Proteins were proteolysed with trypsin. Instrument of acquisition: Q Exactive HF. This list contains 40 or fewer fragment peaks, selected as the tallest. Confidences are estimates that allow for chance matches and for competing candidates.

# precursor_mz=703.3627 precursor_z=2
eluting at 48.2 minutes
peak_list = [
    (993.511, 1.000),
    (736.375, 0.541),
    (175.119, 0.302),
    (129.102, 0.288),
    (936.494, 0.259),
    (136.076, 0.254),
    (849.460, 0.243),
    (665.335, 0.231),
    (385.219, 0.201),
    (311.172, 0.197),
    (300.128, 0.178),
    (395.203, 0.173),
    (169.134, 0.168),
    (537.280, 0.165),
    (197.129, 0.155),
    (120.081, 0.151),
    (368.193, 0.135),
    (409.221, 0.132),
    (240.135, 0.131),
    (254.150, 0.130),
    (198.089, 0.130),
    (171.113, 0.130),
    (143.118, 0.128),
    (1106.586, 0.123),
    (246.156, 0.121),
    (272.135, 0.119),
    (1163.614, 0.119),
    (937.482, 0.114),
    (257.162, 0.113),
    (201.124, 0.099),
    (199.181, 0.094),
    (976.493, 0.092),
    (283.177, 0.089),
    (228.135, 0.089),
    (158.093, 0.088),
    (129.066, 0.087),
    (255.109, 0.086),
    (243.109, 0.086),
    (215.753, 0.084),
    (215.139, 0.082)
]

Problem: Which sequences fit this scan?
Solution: GAGGGLGSLAQQYAR
Conf.: 99%
Could also be: none found

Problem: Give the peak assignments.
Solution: 175.119 [y1], 246.156 [y2], 409.221 [y3], 537.280 [y4], 665.335 [y5], 736.375 [y6], 849.460 [y7], 936.494 [y8], 993.511 [y9], 1106.586 [y10], 1163.614 [y11], 129.066 [b2], 243.109 [b4], 300.128 [b5], 976.493 [y9-NH3], 395.203 [b6-H2O], 158.093 [a3], 272.135 [a5], 143.118 [int. GL-CO], 171.113 [int. GL], 201.124 [int. SL], 228.135 [int. GGL], 136.076 [immonium Y]

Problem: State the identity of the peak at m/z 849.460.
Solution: The ion y7 gives the peak at m/z 849.460; it corresponds to the last 7 residues (LAQQYAR), charge 1+.

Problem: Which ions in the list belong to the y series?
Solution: y1, y2, y3, y4, y5, y6, y7, y8, y9, y10 and y11.

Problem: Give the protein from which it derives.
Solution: alcohol dehydrogenase (Aud_009648, A0A8E0R290, Aspergillus udagawae), residues 181 to 195; it is shared, with other genes numbering 4.

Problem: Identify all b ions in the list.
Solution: b2, b4 and b5.